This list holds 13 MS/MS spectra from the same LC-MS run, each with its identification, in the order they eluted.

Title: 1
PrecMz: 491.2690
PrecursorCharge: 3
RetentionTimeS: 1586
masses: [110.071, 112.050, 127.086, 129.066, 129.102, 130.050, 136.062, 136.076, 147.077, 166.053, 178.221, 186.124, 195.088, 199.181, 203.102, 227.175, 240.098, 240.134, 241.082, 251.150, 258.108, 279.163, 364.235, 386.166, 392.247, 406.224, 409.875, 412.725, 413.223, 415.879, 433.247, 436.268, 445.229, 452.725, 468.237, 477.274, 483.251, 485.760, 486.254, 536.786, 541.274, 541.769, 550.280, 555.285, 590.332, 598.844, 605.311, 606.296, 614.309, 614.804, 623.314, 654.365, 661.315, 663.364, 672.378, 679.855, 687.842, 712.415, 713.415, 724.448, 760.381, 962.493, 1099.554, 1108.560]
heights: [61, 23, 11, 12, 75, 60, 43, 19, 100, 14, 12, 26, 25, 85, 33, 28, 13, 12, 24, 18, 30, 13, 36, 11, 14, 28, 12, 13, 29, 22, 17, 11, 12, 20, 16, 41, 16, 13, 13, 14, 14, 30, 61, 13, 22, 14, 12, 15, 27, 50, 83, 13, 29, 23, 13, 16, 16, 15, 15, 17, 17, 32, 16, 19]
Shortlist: {"LLHGKYVKEQEQ": 0.99}
Mass error: +1.4 ppm | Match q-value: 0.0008 | Protein match: MICOS complex subunit MIC10 (MICOS10, Q5TGZ0) | Location: 67-78 | Taxon: Homo sapiens | Observed mass: 1470.785 Da
Peak annotations: {"y1": 147.08, "y5": 661.32, "y6": 760.38, "y9": 1108.56, "y10(2+)": 623.31, "y10(3+)": 415.88, "y11(2+)": 679.86, "b2": 227.18, "b3": 364.24, "b6": 712.42, "b10(2+)": 598.84, "b11(2+)": 663.36, "y1-18": 129.07, "y1-17": 130.05, "y2-18": 258.11, "y3-18": 386.17, "y10-18(2+)": 614.31, "y10-17(2+)": 614.80, "b10-17(2+)": 590.33, "b11-18(2+)": 654.37, "a2": 199.18, "GK internal": 186.12, "HG internal": 195.09, "LH internal": 251.15, "LHGK internal": 436.27, "immonium H": 110.07, "immonium Y": 136.08}

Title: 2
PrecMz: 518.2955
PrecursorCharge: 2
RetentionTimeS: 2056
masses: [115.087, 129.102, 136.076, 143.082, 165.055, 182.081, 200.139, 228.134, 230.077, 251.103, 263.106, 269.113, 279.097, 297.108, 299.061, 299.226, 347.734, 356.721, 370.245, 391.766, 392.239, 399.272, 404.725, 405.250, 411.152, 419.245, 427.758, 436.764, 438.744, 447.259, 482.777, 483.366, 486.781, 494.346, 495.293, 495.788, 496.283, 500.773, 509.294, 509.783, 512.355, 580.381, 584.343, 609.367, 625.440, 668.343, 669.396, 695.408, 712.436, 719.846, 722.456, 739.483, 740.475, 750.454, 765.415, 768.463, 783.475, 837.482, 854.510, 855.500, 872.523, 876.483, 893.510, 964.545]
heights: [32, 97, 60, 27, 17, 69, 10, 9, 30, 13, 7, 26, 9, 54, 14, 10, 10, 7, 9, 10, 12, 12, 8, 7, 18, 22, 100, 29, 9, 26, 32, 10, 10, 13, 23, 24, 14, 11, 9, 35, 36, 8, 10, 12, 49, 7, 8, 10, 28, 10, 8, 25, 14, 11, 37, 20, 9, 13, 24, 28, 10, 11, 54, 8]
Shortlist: {"AAKKLINDY": 0.99}
Mass error: +0.4 ppm | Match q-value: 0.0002 | Protein match: Alpha-1-antichymotrypsin (SERPINA3, P01011) | Location: 175-183 | Taxon: Homo sapiens | Observed mass: 1034.576 Da
Peak annotations: {"y1": 182.08, "y2": 297.11, "y3": 411.15, "y6": 765.42, "y7": 893.51, "y7(2+)": 447.26, "y8": 964.55, "y8(2+)": 482.78, "b2": 143.08, "b4": 399.27, "b4(2+)": 200.14, "b5": 512.36, "b6": 625.44, "b7": 739.48, "b7(2+)": 370.25, "b8": 854.51, "b8(2+)": 427.76, "y2-18": 279.10, "y7-17": 876.48, "y7-17(2+)": 438.74, "b5-18": 494.35, "b7-17": 722.46, "b8-17": 837.48, "b8-17(2+)": 419.25, "a2": 115.09, "parent-18(2+)": 509.29, "parent-17(2+)": 509.78, "IN internal": 228.13, "ND internal": 230.08, "KKLI internal": 483.37, "immonium Y": 136.08}

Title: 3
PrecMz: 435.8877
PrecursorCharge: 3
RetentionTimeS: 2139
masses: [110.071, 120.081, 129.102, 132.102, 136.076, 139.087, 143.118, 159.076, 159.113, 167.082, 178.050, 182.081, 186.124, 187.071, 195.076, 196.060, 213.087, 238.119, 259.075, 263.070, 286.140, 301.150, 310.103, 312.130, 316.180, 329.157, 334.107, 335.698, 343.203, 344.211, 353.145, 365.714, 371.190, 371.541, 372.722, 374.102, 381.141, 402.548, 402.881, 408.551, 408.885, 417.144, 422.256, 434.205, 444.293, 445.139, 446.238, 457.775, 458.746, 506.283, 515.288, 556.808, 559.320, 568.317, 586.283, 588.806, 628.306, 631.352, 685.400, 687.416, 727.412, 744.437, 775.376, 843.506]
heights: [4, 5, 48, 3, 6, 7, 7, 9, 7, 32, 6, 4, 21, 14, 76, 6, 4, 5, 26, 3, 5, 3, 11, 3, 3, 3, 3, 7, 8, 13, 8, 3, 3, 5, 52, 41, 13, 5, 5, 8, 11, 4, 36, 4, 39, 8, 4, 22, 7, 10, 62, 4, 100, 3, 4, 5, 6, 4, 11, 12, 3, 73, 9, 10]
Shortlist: {"EM(+15.99)DAVGKDGRVI": 0.99}
Mass error: +1.4 ppm | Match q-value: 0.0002 | Protein match: Carbamoyl-phosphate synthase [ammonia], mitochondrial (CPS1, P31327) | Location: 1177-1188 | Taxon: Homo sapiens | Observed mass: 1304.641 Da
Peak annotations: {"y1": 132.10, "y4": 444.29, "y5": 559.32, "y6": 687.42, "y6(2+)": 344.21, "y7": 744.44, "y7(2+)": 372.72, "y8": 843.51, "y8(2+)": 422.26, "y9(2+)": 457.78, "y10(2+)": 515.29, "y11(2+)": 588.81, "y6-17(2+)": 335.70, "y7-17": 727.41, "y10-18(2+)": 506.28, "y11-64(2+)": 556.81, "b2-64": 213.09, "b2-18": 259.08, "b3-18": 374.10, "b4-18": 445.14, "DA-28 internal": 159.08, "GK internal": 186.12, "DA internal": 187.07, "M(+15.99)D internal": 263.07, "DAV internal": 286.14, "GKD internal": 301.15, "DGR internal": 329.16, "M(+15.99)DA internal": 334.11}

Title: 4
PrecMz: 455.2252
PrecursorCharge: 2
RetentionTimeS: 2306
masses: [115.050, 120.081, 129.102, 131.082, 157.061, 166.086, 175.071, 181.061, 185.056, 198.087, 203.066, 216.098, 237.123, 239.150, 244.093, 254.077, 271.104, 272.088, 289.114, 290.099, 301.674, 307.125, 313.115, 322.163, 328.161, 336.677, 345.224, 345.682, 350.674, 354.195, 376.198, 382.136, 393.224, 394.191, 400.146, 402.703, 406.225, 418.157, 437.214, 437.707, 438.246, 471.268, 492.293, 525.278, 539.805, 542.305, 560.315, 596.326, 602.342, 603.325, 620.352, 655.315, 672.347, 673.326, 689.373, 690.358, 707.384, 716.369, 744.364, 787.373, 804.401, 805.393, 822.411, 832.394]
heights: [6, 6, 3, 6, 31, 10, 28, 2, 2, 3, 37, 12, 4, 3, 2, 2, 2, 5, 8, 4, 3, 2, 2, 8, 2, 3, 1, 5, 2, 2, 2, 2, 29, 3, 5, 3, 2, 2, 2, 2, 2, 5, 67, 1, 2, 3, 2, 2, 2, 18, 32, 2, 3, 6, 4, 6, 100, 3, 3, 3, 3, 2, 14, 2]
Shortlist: {"SDSQVRAF": 0.99}
Mass error: +0.7 ppm | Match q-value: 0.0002 | Observed mass: 908.436 Da
Peak annotations: {"y1": 166.09, "y2": 237.12, "y3": 393.22, "y4": 492.29, "y5": 620.35, "y6": 707.38, "y6(2+)": 354.20, "y7": 822.41, "b2": 203.07, "b3": 290.10, "b4": 418.16, "b6": 673.33, "b7": 744.36, "y3-17": 376.20, "y5-17": 603.33, "y6-18": 689.37, "y6-17": 690.36, "y6-17(2+)": 345.68, "y7-18": 804.40, "y7-18(2+)": 402.70, "b2-18": 185.06, "b3-18": 272.09, "b4-18": 400.15, "b6-18": 655.32, "b6-18(2+)": 328.16, "a2": 175.07, "a7": 716.37, "SQ-18 internal": 198.09, "SQ internal": 216.10, "SQVR internal": 471.27, "immonium F": 120.08}

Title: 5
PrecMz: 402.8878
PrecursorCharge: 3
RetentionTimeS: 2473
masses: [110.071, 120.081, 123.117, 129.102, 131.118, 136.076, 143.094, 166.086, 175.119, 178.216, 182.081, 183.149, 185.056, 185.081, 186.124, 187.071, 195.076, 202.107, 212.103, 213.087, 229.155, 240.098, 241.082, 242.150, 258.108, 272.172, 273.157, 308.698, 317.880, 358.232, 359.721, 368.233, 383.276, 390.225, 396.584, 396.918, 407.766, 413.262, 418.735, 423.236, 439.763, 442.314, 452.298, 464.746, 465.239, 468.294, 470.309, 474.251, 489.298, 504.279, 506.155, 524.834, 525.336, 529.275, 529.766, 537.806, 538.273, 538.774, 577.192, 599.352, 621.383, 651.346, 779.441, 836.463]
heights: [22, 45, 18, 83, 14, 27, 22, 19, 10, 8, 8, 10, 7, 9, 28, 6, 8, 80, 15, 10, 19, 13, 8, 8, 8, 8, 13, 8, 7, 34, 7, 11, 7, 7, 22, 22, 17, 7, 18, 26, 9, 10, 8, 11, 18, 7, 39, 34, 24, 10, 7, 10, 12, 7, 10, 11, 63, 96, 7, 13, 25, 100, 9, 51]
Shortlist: {"IQEGKLDRTF": 0.99}
Mass error: +0.9 ppm | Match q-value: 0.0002 | Protein match: NADH dehydrogenase [ubiquinone] 1 beta subcomplex subunit 4 (NDUFB4, O95168) | Location: 116-125 | Taxon: Homo sapiens | Observed mass: 1205.642 Da
Peak annotations: {"y1": 166.09, "y3": 423.24, "y5": 651.35, "y6": 779.44, "y6(2+)": 390.23, "y7": 836.46, "y7(2+)": 418.74, "b2": 242.15, "y8-18(2+)": 474.25, "y9-17(2+)": 538.77, "immonium F": 120.08}

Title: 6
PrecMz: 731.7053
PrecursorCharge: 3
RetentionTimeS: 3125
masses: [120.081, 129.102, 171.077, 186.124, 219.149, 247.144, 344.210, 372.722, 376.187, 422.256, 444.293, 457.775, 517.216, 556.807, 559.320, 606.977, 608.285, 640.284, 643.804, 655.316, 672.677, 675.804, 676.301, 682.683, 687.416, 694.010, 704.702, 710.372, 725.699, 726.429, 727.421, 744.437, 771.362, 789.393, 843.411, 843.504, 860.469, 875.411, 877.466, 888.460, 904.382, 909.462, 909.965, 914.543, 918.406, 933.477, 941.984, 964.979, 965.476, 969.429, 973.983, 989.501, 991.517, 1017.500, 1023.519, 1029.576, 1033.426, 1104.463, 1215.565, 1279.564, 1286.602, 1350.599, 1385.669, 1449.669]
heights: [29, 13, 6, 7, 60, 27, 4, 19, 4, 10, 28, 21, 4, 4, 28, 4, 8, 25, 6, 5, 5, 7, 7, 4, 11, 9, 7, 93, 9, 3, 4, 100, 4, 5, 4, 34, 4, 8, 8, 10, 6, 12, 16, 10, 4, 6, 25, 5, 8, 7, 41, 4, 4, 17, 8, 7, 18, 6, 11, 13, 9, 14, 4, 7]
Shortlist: {"FVEGAREVEM(+15.99)DAVGKDGRVI": 0.99}
Mass error: +2.1 ppm | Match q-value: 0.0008 | Protein match: Carbamoyl-phosphate synthase [ammonia], mitochondrial (CPS1, P31327) | Location: 1169-1188 | Taxon: Homo sapiens | Observed mass: 2192.094 Da
Peak annotations: {"y4": 444.29, "y5": 559.32, "y6": 687.42, "y6(2+)": 344.21, "y7": 744.44, "y7(2+)": 372.72, "y8": 843.50, "y8(2+)": 422.26, "y9": 914.54, "y9(2+)": 457.78, "y10": 1029.58, "y17(2+)": 909.46, "y18(2+)": 973.98, "y19(2+)": 1023.52, "y19(3+)": 682.68, "b2": 247.14, "b3": 376.19, "b7": 789.39, "b8": 888.46, "b9": 1017.50, "b11": 1279.56, "b11(2+)": 640.28, "b12": 1350.60, "b12(2+)": 675.80, "b13": 1449.67, "b16(2+)": 875.41, "y7-18": 726.43, "y17-64(2+)": 877.47, "y18-64(2+)": 941.98, "y18-18(2+)": 964.98, "y18-17(2+)": 965.48, "y19-64(2+)": 991.52, "b11-64": 1215.57, "b12-64": 1286.60, "b13-64": 1385.67, "a2": 219.15, "a8": 860.47, "a9": 989.50, "parent-64(3+)": 710.37, "parent-18(3+)": 725.70, "GK internal": 186.12, "immonium F": 120.08, "b12(2+) isotope": 676.30, "y17(2+) isotope": 909.97}

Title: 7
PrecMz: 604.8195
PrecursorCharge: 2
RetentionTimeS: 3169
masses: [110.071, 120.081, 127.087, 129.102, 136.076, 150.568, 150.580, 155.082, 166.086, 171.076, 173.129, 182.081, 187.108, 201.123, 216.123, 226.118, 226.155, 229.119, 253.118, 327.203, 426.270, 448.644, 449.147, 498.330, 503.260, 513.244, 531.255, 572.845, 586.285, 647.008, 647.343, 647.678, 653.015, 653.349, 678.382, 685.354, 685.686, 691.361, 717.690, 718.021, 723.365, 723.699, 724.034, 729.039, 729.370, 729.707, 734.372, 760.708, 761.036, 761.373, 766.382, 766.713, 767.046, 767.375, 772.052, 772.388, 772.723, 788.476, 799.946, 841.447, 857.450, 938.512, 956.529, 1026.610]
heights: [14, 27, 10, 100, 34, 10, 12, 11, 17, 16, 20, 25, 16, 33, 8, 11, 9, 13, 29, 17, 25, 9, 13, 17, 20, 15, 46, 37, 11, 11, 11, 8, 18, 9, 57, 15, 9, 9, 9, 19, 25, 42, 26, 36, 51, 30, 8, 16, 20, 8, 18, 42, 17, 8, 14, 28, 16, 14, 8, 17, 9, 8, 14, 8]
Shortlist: {"(-17.03)-QQKYPTKVSF": 0.99}
Mass error: +0.6 ppm | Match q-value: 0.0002 | Protein match: InaD-like protein (PATJ, Q8NI35) | Location: 1382-1391 | Taxon: Homo sapiens | Observed mass: 1207.624 Da
Peak annotations: {"y1": 166.09, "y2": 253.12, "y6": 678.38, "y7": 841.45, "b4": 531.26, "b7": 857.45, "b8": 956.53, "b4-18": 513.24, "b8-18": 938.51, "a4": 503.26, "PTK internal": 327.20, "PTKV internal": 426.27, "immonium F": 120.08, "immonium Y": 136.08}

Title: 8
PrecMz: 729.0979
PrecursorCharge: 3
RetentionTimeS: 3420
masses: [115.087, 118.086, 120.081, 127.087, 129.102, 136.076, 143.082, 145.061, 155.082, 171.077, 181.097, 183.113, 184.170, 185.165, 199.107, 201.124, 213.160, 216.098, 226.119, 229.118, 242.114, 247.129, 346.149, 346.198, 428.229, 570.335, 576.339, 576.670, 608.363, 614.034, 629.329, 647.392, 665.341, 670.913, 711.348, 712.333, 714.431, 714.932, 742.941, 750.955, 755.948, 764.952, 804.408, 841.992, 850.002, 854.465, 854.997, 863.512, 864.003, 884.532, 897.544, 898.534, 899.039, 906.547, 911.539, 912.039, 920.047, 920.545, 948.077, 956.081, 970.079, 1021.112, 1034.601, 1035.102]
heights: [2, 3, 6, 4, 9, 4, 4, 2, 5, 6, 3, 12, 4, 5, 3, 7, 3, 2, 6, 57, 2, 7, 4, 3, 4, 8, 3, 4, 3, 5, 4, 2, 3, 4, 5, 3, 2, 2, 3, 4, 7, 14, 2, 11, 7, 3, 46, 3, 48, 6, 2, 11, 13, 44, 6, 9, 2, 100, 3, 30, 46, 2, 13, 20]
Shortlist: {"IVRYTRKVPQVSTPTLVEV": 0.90}
Mass error: +4.0 ppm | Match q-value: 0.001 | Protein match: Albumin (ALB, P02769) | Location: 431-449 | Taxon: Bos taurus | Observed mass: 2184.272 Da
Peak annotations: {"y1": 118.09, "y2": 247.13, "y3": 346.20, "b2": 213.16, "b11(2+)": 670.91, "b12(2+)": 714.43, "b13(2+)": 764.95, "b15(2+)": 864.00, "b16(2+)": 920.55, "b17(2+)": 970.08, "b18(2+)": 1034.60, "y2-18": 229.12, "b13-18(2+)": 755.95, "b15-18(2+)": 855.00, "b16-18(2+)": 911.54, "b16-17(2+)": 912.04, "a2": 185.17, "TP-18 internal": 181.10, "TP internal": 199.11, "PQ internal": 226.12, "immonium Y": 136.08, "b12(2+) isotope": 714.93, "b18(2+) isotope": 1035.10}

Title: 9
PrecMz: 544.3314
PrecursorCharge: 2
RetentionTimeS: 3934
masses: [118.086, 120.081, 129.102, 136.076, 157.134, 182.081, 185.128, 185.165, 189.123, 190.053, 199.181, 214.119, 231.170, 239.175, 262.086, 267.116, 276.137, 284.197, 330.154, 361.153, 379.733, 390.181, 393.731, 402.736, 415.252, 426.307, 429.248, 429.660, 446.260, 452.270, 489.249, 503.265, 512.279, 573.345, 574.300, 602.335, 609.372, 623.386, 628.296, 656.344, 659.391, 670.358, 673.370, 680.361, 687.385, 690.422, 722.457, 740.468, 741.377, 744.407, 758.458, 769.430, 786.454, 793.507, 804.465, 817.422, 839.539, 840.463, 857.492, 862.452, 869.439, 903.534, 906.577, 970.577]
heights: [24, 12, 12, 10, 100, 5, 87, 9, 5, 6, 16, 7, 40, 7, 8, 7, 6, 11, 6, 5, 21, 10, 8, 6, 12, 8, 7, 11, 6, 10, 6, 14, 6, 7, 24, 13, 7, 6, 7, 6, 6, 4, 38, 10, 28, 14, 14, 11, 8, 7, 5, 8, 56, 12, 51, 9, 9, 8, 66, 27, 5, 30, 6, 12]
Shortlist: {"ALVNM(+15.99)KLALV": 0.99}
Mass error: +1.1 ppm | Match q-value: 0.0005 | Protein match: Cytochrome P450 3A7 (CYP3A7, P24462) | Location: 448-457 | Taxon: Homo sapiens | Observed mass: 1086.648 Da
Peak annotations: {"y1": 118.09, "y2": 231.17, "y6": 690.42, "y7": 804.47, "y7(2+)": 402.74, "y8": 903.53, "y8(2+)": 452.27, "b2": 185.13, "b3": 284.20, "b6": 673.37, "b7": 786.45, "b7(2+)": 393.73, "b8": 857.49, "b8(2+)": 429.25, "b9": 970.58, "y7-64": 740.47, "y8-64": 839.54, "b6-64": 609.37, "b6-17": 656.34, "b7-64": 722.46, "b7-17": 769.43, "b8-17": 840.46, "b9-64": 906.58, "a2": 157.13, "a7": 758.46, "VN internal": 214.12, "NM(+15.99) internal": 262.09, "M(+15.99)K internal": 276.14, "VNM(+15.99) internal": 361.15, "NM(+15.99)K internal": 390.18, "KLAL internal": 426.31, "VNM(+15.99)K internal": 489.25, "NM(+15.99)KL internal": 503.27}

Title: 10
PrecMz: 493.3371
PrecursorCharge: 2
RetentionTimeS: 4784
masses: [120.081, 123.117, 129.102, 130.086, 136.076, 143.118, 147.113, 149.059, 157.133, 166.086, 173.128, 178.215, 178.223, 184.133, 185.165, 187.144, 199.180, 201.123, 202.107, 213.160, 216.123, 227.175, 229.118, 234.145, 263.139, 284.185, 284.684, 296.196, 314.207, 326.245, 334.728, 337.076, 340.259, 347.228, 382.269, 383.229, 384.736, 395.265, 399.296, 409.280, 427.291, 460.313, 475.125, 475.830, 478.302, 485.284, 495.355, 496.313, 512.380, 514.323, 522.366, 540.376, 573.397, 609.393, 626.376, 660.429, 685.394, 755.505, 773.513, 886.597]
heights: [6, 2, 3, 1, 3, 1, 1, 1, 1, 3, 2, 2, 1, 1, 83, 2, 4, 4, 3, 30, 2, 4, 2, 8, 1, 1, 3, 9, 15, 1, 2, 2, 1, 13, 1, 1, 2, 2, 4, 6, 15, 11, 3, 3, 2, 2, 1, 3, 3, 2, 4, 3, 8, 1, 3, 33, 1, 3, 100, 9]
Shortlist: {"VILSILLSK": 0.95, "VLLSLLSIK": 0.05}
The fragments do not clearly separate these candidates.
Mass error: +1.3 ppm | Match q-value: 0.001 | Protein match: C-type lectin domain family 4 member G (CLEC4G, Q6UXB4) | Location: 47-55 | Taxon: Homo sapiens | Observed mass: 984.660 Da
Peak annotations under the best match: {"y1": 147.11, "y2": 234.15, "y3": 347.23, "y4": 460.31, "y5": 573.40, "y6": 660.43, "y7": 773.51, "y8": 886.60, "b2": 213.16, "b3": 326.25, "y1-18": 129.10, "y1-17": 130.09, "y7-18": 755.51, "b4-18": 395.27, "a2": 185.17, "LS-28 internal": 173.13, "IL-28 internal": 199.18, "LS internal": 201.12, "IL internal": 227.18, "ILS-18 internal": 296.20, "ILS internal": 314.21, "ILL internal": 340.26, "ILSI internal": 427.29}

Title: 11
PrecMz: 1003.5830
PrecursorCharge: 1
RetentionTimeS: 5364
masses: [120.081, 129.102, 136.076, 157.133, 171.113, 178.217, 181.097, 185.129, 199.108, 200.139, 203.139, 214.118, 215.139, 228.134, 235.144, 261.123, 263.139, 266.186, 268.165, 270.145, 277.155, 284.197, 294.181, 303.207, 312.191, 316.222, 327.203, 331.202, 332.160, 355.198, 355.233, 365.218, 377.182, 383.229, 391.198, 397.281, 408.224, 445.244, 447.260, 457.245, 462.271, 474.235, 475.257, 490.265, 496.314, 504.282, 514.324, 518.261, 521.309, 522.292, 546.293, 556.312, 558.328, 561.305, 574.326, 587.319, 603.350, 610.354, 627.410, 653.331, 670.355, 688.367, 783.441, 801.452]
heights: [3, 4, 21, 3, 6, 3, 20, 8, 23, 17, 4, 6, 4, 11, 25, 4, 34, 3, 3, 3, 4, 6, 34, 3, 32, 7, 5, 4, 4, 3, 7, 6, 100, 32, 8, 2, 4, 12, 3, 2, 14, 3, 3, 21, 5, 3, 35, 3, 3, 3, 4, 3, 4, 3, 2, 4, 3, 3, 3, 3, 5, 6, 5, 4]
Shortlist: {"YVNLPTIAL": 0.99}
Mass error: +0.7 ppm | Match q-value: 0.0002 | Observed mass: 1002.576 Da
Peak annotations: {"y2": 203.14, "y3": 316.22, "y5": 514.32, "y6": 627.41, "b2": 263.14, "b3": 377.18, "b4": 490.27, "b5": 587.32, "b6": 688.37, "b7": 801.45, "y2-18": 185.13, "y5-18": 496.31, "b6-18": 670.36, "b7-18": 783.44, "a2": 235.14, "a4": 462.27, "PT-28 internal": 171.11, "PT-18 internal": 181.10, "PT internal": 199.11, "NL-28 internal": 200.14, "VN internal": 214.12, "TI internal": 215.14, "NL internal": 228.13, "LPT-18 internal": 294.18, "LPT internal": 312.19, "VNL internal": 327.20, "PTIA internal": 383.23, "immonium Y": 136.08}

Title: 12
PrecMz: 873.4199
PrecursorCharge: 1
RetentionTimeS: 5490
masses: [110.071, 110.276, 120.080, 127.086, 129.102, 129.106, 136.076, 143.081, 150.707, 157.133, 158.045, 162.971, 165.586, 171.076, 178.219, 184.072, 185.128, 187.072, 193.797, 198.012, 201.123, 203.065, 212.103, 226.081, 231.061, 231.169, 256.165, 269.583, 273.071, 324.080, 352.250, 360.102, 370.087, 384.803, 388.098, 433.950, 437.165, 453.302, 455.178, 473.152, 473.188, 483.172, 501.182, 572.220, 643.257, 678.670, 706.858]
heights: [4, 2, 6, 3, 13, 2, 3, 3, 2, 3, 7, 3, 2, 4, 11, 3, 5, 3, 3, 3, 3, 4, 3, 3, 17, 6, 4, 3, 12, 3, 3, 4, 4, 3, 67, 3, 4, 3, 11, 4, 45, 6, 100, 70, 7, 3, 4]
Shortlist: {"(+42.01)-DDDIAALV": 0.99}
Mass error: -0.1 ppm | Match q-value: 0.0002 | Protein match: Actin, cytoplasmic 1 (ACTB, P60709) | Location: 2-9 | Taxon: Homo sapiens | Observed mass: 872.413 Da
Peak annotations: {"y2": 231.17, "b1": 158.05, "b2": 273.07, "b3": 388.10, "b4": 501.18, "b5": 572.22, "b6": 643.26, "b4-18": 483.17, "a3": 360.10, "a4": 473.19, "AA internal": 143.08, "IA-28 internal": 157.13, "IA internal": 185.13, "DD-28 internal": 203.07, "DD internal": 231.06, "IAA internal": 256.17}

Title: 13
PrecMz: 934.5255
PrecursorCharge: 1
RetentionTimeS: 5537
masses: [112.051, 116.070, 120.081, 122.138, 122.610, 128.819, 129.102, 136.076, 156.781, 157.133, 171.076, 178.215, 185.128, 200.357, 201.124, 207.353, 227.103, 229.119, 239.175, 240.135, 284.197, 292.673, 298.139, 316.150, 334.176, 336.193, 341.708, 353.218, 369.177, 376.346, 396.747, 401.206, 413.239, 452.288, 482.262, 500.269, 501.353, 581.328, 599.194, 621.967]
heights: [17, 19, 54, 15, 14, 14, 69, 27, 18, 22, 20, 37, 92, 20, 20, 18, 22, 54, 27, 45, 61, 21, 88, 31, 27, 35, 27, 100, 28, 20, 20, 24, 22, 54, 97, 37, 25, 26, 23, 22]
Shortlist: {"ALVESVFGL": 0.90, "LLGESVGIF": 0.10}
The fragments do not clearly separate these candidates.
Mass error: +1.2 ppm | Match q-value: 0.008 | Protein match: Hydroxylysine kinase (HYKK, A2RU49) | Location: 24-32 | Taxon: Homo sapiens | Observed mass: 933.518 Da
Peak annotations under the best match: {"y3": 336.19, "b2": 185.13, "b3": 284.20, "b4": 413.24, "b5": 500.27, "b5-18": 482.26, "b6-18": 581.33, "a2": 157.13, "VES-18 internal": 298.14, "VES internal": 316.15, "SVF internal": 334.18, "immonium F": 120.08}

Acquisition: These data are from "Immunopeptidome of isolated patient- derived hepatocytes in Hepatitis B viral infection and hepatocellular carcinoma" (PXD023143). The sample analysed here came from Homo sapiens. Sample details: extract: HLA-I bound peptides (immunoprecipitation). Prep note: protease digestion skipped. These are HCD spectra acquired on Orbitrap Fusion Lumos.